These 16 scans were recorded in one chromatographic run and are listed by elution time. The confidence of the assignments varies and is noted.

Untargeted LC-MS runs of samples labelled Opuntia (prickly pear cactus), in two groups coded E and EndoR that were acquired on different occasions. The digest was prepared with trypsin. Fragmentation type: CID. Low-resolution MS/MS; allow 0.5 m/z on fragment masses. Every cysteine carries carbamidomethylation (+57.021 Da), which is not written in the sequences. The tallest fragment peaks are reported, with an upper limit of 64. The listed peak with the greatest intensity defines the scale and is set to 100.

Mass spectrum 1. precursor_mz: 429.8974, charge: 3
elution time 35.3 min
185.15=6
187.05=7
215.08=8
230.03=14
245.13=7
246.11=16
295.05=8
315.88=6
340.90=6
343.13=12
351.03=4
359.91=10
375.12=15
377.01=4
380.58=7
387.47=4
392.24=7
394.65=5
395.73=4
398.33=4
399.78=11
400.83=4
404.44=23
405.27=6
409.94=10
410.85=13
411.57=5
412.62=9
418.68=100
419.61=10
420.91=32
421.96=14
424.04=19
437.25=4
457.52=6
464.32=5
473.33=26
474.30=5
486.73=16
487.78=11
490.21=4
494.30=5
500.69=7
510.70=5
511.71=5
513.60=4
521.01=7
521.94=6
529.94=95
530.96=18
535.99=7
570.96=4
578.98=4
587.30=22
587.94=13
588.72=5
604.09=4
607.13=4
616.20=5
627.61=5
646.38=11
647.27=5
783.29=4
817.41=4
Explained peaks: 230.03: b2; 246.11: y2; 343.13: b3 or b6++; 359.91: y6++; 375.12: y3; 424.04: p-H2O+++; 473.33: y8++; 529.94: y9++; 587.30: y10++; 817.41: y7
Best candidate: NDIKVDDLEVK 0.99

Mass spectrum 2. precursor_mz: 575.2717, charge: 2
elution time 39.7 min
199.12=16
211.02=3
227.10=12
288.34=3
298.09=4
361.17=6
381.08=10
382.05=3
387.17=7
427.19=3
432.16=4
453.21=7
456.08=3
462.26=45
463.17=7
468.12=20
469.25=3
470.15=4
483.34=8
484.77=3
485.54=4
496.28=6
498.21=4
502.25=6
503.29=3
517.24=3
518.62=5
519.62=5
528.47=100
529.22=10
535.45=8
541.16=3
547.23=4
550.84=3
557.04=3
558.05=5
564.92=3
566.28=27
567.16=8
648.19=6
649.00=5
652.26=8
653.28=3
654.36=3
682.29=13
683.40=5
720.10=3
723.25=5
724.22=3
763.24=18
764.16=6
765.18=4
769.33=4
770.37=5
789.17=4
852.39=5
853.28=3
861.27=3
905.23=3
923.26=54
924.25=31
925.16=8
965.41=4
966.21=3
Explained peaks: 199.12: a2; 227.10: b2; 361.17: y2; 387.17: b3; 432.16: y3; 462.26: y7++; 502.25: b4; 529.22: y4-H2O; 547.23: y4; 566.28: p-H2O++; 648.19: y5; 763.24: y6; 764.16: y6 isotope; 905.23: y7-H2O; 923.26: y7; 924.25: y7 isotope
Best candidate: LICDTDAWR 0.99

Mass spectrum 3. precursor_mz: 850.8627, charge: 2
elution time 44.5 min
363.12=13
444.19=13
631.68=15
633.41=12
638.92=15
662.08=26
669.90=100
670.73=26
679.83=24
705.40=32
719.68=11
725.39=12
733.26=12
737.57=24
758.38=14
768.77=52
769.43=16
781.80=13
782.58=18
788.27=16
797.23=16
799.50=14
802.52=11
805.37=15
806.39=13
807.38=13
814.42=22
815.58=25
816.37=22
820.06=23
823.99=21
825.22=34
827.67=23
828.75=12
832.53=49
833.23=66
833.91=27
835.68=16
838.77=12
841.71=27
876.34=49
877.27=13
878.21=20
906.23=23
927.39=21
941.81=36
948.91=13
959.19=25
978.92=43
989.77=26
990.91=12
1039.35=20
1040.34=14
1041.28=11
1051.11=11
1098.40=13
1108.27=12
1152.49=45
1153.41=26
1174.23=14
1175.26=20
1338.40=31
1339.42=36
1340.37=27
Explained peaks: 363.12: b4; 662.08: b7; 669.90: y11++; 705.40: y12++; 797.23: a8; 825.22: b8; 841.71: p-H2O++; 876.34: y7; 877.27: y7 isotope; 1039.35: y8; 1040.34: y8 isotope; 1338.40: y11
Best candidate: AGYAPSDYPSDSEWR 0.90

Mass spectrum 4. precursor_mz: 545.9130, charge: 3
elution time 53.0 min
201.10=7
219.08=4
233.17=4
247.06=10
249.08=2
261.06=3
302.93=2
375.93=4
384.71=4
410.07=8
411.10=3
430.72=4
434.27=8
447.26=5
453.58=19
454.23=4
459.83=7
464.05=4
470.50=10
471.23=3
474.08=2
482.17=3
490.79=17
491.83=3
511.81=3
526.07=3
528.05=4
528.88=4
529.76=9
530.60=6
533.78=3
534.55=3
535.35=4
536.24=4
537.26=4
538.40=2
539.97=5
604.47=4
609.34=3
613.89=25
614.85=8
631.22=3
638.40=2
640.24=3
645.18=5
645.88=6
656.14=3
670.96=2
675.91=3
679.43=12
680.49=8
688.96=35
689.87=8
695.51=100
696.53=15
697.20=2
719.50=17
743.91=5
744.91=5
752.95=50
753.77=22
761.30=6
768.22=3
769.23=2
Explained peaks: 219.08: a2; 247.06: b2; 410.07: b3; 434.27: y7++; 490.79: y8++; 613.89: y10++; 640.24: y5; 656.14: b5; 695.51: y11++; 752.95: y12++
Best candidate: MDYMDLVQNHVDR 0.99

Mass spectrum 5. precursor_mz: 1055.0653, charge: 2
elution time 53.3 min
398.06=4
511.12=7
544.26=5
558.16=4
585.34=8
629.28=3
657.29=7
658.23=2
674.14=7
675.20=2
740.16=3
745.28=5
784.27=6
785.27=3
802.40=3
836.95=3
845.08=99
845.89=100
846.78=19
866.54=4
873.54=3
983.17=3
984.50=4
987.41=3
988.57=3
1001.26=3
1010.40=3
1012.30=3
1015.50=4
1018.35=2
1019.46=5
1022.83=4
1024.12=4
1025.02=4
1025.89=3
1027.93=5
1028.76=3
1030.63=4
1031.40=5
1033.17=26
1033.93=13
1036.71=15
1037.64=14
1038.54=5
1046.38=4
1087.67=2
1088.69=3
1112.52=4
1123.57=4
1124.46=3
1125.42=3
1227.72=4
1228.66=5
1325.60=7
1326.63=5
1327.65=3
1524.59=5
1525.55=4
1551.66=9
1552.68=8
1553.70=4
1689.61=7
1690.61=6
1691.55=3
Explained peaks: 558.16: b5; 585.34: y5; 784.27: b7; 785.27: b7 isotope; 845.89: b16-H2O++ or y15-H2O++; 984.50: y9; 1112.52: y10; 1125.42: b10; 1325.60: y12; 1326.63: y12 isotope; 1524.59: b14; 1525.55: b14 isotope; 1551.66: y14; 1552.68: y14 isotope
Best candidate: TWGGRPENVQAAQEALLIR 0.90

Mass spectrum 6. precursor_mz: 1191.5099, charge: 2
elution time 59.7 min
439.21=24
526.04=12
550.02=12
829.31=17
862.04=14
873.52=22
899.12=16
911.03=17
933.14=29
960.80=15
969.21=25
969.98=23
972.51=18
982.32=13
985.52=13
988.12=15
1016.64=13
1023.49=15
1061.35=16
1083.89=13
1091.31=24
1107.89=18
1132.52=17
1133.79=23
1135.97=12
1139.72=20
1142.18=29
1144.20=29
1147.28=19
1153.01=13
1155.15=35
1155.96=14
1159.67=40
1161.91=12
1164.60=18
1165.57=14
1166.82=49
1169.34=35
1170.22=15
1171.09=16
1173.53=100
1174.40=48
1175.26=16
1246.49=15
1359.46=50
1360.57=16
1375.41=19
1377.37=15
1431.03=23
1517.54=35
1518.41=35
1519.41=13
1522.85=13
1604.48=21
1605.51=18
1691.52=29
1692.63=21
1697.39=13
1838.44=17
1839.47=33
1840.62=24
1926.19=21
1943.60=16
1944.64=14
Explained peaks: 439.21: y3; 526.04: b5-H2O; 1023.49: b10; 1091.31: y19++; 1169.34: y9-H2O; 1170.22: y9-H2O isotope; 1359.46: y11; 1360.57: y11 isotope; 1517.54: y13; 1518.41: y13 isotope; 1604.48: y14; 1605.51: y14 isotope; 1691.52: y15; 1692.63: y15 isotope; 1838.44: y16; 1943.60: b18; 1944.64: b18 isotope
Best candidate: TVDEVFSSGTGDFDEEEVYEK 0.90

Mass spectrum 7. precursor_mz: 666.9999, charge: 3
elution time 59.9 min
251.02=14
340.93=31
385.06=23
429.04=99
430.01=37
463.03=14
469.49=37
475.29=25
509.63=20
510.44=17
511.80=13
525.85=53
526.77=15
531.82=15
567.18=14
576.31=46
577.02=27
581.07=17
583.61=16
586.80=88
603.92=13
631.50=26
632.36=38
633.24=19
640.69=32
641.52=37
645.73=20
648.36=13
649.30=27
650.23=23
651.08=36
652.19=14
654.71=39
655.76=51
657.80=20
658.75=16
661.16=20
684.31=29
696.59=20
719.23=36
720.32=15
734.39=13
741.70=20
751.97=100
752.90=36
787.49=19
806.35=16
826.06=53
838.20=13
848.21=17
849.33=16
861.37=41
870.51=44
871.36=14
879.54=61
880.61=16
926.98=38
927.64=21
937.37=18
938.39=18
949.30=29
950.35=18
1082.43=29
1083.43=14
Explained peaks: 469.49: b8++; 475.29: y9++; 525.85: b9++; 531.82: y10++; 576.31: b10++; 581.07: y11++; 632.36: y6; 633.24: y6 isotope; 640.69: b11++; 645.73: y12++; 661.16: p-H2O+++; 684.31: b12++; 719.23: y7; 720.32: y7 isotope; 741.70: b13++; 806.35: b14++; 838.20: b7; 848.21: y8; 870.51: b16++; 926.98: b17++; 937.37: b8; 949.30: y9; 950.35: y9 isotope
Best candidate: SHEILEEVITESDEGALK 0.99

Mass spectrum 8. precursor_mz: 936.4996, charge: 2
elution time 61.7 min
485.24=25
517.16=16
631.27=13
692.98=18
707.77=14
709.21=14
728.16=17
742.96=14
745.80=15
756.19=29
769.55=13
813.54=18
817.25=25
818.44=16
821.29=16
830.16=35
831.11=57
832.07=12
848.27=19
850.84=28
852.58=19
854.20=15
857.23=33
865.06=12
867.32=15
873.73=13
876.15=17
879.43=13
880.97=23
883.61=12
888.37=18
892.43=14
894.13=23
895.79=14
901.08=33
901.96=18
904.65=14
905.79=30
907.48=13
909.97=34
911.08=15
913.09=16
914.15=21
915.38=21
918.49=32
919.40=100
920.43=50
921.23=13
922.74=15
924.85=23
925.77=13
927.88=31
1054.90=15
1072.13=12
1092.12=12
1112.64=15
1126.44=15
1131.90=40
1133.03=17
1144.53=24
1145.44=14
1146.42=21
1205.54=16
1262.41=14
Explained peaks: 927.88: p-H2O++; 1144.53: y10; 1145.44: y10 isotope
Best candidate: IVCQQVNVNSLEEVIK 0.60 / something else 0.40

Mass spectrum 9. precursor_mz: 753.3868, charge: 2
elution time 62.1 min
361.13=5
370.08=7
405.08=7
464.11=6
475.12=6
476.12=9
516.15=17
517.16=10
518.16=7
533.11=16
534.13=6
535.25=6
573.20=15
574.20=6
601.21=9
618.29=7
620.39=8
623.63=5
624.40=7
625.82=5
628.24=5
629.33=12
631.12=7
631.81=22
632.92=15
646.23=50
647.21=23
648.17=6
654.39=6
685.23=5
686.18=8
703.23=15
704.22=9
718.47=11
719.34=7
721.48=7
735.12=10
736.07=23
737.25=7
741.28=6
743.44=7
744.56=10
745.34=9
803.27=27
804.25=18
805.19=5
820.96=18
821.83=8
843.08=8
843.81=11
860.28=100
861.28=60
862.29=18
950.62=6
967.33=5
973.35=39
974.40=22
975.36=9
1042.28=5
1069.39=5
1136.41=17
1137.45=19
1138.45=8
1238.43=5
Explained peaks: 370.08: b4; 464.11: y4; 516.15: b5-NH3; 533.11: b5; 534.13: b5 isotope; 618.29: a6; 628.24: b6-H2O; 629.33: b6-NH3; 646.23: b6; 647.21: b6 isotope; 685.23: b7-H2O; 686.18: b7-NH3; 703.23: b7; 704.22: b7 isotope; 744.56: p-H2O++; 803.27: y7; 804.25: y7 isotope; 860.28: y8; 861.28: y8 isotope; 973.35: y9; 974.40: y9 isotope; 1042.28: b10; 1136.41: y10
Best candidate: AGLQYLGPELDAMK 0.90

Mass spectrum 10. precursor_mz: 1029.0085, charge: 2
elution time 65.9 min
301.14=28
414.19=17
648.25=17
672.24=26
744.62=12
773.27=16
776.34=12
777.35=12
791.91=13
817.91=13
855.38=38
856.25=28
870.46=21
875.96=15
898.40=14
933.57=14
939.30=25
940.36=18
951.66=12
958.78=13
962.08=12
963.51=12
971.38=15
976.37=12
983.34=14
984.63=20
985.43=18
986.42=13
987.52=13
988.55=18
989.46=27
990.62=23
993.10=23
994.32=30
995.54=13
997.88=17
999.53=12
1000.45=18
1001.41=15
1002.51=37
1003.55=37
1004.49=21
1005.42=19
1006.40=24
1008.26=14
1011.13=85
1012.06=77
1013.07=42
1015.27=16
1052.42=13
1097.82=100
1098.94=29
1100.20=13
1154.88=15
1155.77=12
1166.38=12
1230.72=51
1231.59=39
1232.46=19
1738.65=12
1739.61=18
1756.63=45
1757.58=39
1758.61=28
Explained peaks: 301.14: y3; 414.19: y4; 648.25: y6; 776.34: y7; 939.30: y8; 940.36: y8 isotope; 1052.42: y9; 1738.65: b15-H2O or y15-NH3; 1739.61: b15-NH3; 1756.63: b15; 1757.58: b15 isotope
Best candidate: VTTTQTEDELYQSFLPGK 0.90

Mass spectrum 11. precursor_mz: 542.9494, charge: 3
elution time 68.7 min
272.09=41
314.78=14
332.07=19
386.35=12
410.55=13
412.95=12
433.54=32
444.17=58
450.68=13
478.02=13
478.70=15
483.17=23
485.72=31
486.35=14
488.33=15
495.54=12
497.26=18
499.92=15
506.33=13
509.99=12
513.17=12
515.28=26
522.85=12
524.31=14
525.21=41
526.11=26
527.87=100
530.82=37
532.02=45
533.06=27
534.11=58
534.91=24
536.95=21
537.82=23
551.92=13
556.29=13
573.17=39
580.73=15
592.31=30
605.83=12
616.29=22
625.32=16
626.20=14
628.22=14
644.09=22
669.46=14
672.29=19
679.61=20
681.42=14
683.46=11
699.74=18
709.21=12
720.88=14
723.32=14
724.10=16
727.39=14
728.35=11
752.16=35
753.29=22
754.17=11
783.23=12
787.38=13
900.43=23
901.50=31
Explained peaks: 272.09: y2; 386.35: y7++; 444.17: y4; 450.68: y8++; 515.28: b5; 527.87: b10++; 573.17: y5; 592.31: b11++; 628.22: b6; 672.29: y6; 720.88: y13++; 727.39: b7; 900.43: y8
Best candidate: SVNDVLVEVVEGDPR 0.99

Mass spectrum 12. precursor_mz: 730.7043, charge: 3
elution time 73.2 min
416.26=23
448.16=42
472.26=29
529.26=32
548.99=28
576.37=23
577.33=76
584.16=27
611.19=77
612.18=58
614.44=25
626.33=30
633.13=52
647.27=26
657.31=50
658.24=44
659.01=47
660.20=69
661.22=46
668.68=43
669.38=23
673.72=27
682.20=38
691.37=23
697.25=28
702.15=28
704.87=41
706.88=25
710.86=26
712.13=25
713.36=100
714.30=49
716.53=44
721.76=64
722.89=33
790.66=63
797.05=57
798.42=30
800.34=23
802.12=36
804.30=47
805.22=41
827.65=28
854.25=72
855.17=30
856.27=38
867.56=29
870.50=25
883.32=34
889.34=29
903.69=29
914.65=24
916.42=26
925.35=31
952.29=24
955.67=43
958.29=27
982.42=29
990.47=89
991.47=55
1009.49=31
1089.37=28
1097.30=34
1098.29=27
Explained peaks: 448.16: y3; 611.19: y4; 633.13: b13++; 668.68: b14++; 697.25: b15++; 790.66: b16++; 797.05: y5; 854.25: y6; 855.17: y6 isotope; 925.35: y7; 952.29: b18++; 982.42: y18++; 1097.30: y9; 1098.29: y9 isotope
Best candidate: VKPDLDALGALGDAGWYCIR 0.99

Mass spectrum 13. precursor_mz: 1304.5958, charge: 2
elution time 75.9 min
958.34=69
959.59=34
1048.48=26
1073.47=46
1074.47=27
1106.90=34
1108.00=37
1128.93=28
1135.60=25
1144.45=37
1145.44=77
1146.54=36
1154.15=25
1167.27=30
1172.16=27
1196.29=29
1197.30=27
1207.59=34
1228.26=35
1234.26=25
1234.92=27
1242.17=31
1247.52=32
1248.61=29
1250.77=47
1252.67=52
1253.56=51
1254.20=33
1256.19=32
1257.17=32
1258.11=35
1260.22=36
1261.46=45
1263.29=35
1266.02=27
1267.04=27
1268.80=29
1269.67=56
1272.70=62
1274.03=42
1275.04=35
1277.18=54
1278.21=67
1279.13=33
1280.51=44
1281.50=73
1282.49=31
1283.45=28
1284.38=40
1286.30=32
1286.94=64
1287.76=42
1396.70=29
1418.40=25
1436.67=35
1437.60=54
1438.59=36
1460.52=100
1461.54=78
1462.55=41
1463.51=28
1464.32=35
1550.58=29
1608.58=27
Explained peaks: 958.34: y10; 1073.47: y11; 1074.47: y11 isotope; 1144.45: y12; 1154.15: b9-H2O; 1172.16: b9; 1436.67: y14; 1464.32: b11
Best candidate: SFEQCDYEIEYADGGSSLGVLLR 0.60 / something else 0.40

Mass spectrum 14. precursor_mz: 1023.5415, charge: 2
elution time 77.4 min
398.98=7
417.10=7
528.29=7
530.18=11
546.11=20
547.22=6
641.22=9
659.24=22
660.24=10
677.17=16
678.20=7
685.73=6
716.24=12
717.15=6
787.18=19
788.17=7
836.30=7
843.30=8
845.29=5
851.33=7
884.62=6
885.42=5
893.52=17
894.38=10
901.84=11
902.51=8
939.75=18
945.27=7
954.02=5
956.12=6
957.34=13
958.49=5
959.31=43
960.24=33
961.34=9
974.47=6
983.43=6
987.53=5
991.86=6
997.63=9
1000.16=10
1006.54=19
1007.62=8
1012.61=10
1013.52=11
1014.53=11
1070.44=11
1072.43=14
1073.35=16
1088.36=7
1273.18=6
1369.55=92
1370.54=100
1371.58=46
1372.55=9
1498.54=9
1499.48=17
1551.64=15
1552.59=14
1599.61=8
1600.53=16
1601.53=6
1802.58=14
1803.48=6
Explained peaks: 417.10: y3; 530.18: y4 or b5-H2O; 641.22: y5-H2O; 659.24: y5 or b6-H2O; 677.17: b6; 678.20: b6 isotope; 716.24: y6; 717.15: y6 isotope; 787.18: y7; 788.17: y7 isotope; 843.30: b8-H2O; 893.52: y17++; 902.51: y8; 959.31: y9; 960.24: y9 isotope; 974.47: b9; 1072.43: y10; 1369.55: y13; 1370.54: b14-NH3; 1371.58: b14-NH3 isotope; 1498.54: y14; 1599.61: y15
Best candidate: FLSVTEPSLLGDAGELEIR 0.99

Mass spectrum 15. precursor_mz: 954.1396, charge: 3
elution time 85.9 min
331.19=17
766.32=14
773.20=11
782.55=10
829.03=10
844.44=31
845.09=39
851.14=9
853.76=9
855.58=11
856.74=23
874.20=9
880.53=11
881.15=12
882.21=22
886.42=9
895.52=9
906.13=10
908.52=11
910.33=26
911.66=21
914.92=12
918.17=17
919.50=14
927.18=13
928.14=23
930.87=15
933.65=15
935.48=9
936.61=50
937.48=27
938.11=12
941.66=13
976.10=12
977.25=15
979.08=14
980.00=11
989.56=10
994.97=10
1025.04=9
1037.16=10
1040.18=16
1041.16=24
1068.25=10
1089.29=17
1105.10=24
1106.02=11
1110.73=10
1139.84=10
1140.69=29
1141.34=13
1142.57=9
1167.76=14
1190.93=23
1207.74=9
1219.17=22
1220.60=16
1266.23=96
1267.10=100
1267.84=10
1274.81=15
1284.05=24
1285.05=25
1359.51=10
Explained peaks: 829.03: y15++; 855.58: y8; 910.33: b8; 938.11: b16-H2O++; 976.10: y17++; 1040.18: y18++; 1190.93: y21++; 1219.17: y22++; 1284.05: y23++ or b23-H2O++
Best candidate: FFEGTAEQMYQSLCVTLGSLPKPTR 0.90

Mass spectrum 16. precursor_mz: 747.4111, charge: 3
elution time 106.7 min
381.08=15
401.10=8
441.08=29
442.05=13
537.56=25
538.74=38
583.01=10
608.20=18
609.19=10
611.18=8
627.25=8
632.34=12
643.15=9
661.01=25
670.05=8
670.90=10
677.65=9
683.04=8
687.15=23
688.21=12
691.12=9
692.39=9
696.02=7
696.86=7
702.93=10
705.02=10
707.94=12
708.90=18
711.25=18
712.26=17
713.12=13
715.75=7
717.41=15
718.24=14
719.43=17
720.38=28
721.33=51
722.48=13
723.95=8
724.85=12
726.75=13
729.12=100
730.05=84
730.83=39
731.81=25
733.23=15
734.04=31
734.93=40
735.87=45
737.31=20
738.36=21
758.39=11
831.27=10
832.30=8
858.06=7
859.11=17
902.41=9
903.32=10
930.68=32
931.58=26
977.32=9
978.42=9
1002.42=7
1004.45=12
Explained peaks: 381.08: y3; 538.74: y10++; 583.01: b11++; 608.20: y5; 632.34: b12++; 661.01: b13++ or y12-H2O++; 670.05: y12++; 902.41: b9 or y17++; 930.68: b18++
Best candidate: FGMTPLLAAVYVGALQNIFSK 0.90